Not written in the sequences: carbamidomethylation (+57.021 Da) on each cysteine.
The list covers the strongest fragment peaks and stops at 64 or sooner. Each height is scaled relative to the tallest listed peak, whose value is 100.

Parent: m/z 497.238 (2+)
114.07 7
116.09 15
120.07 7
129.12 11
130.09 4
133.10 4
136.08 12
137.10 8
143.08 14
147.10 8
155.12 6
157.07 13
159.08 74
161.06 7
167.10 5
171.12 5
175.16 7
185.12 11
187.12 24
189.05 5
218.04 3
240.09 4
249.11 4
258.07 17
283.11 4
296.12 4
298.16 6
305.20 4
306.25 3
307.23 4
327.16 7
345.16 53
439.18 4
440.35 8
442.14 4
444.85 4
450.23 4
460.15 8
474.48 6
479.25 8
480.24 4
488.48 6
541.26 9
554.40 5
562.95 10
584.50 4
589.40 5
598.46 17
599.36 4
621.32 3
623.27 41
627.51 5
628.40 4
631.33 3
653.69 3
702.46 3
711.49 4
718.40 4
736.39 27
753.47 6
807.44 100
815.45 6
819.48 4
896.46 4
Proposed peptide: SVALYDCR(+10)
Posterior probability: 99%
Calculated mass: 992.4625 Da; Cleavages seen: 6 of 7; Taxon: Homo sapiens; Observed mass: 992.461 Da
Ion assignments: 136.08 -> imm. Y, 159.08 -> a2, 167.10 -> y1-H2O, 185.12 -> y1, 187.12 -> b2, 240.09 -> b3-H2O, 258.07 -> b3, 327.16 -> y2-H2O, 345.16 -> y2, 442.14 -> y3-H2O, 460.15 -> y3, 621.32 -> a6, 623.27 -> y4, 631.33 -> b6-H2O, 718.40 -> y5-H2O, 736.39 -> y5, 807.44 -> y6

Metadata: The sample originates from Homo sapiens. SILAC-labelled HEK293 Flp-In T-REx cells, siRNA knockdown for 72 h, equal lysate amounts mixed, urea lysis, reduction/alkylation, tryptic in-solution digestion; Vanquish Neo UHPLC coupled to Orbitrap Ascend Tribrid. Recorded for this sample: strain: HEK293 Flp-In T-REx; material: whole cell lysate; medium: SILAC DMEM high glucose with 10% dialyzed FBS; time: 72 h after siRNA transfection; silac mix: TRABD siRNA versus non-targeting siRNA. The digest was prepared with trypsin. The instrument was Orbitrap Ascend, and the fragmentation method was HCD. MS2 resolution: low (0.5 m/z tolerance).